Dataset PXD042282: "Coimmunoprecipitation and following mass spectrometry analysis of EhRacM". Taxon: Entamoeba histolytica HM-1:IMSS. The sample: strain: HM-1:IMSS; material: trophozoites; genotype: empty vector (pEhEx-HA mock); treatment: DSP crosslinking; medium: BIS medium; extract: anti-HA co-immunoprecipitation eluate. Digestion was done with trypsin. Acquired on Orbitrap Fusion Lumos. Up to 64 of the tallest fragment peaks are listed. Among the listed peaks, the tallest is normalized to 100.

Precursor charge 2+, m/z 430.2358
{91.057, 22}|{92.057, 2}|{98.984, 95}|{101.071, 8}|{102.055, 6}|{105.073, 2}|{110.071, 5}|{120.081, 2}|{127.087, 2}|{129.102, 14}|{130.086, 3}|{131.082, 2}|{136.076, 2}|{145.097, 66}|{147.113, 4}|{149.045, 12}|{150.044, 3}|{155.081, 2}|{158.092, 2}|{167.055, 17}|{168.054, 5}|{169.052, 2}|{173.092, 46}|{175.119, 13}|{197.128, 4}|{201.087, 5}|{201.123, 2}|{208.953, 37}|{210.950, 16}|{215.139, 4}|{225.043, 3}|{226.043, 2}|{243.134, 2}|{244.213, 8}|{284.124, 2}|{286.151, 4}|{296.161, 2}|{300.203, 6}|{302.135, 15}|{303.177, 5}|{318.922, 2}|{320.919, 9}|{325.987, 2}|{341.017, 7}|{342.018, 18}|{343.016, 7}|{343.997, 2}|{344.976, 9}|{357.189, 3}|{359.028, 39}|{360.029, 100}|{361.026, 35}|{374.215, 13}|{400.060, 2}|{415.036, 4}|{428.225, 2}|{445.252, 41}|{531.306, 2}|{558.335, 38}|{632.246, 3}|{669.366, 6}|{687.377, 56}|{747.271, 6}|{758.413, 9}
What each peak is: [(145.097, "a2"), (687.377, "y6"), (173.092, "b2"), (445.252, "y4"), (558.335, "y5"), (302.135, "b3"), (374.215, "y3"), (175.119, "y1"), (758.413, "y7"), (101.071, "Imm-Q"), (669.366, "y6-H2O"), (102.055, "Imm-E"), (303.177, "y2"), (286.151, "y2-NH3"), (357.189, "y3-NH3"), (155.081, "b2-H2O"), (428.225, "y4-NH3"), (284.124, "b3-H2O"), (158.092, "y1-NH3")]
Sequence: TAELAAQR (confidence 99%)
Modifications: none; Formula: C35H62N12O13; Theoretical neutral mass: 858.4559 Da; Backbone bonds with an ion: 7 of 7; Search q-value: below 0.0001; Protein's organism: Entamoeba histolytica; Measured neutral mass: 858.457 Da; Order not shown by the fragments: none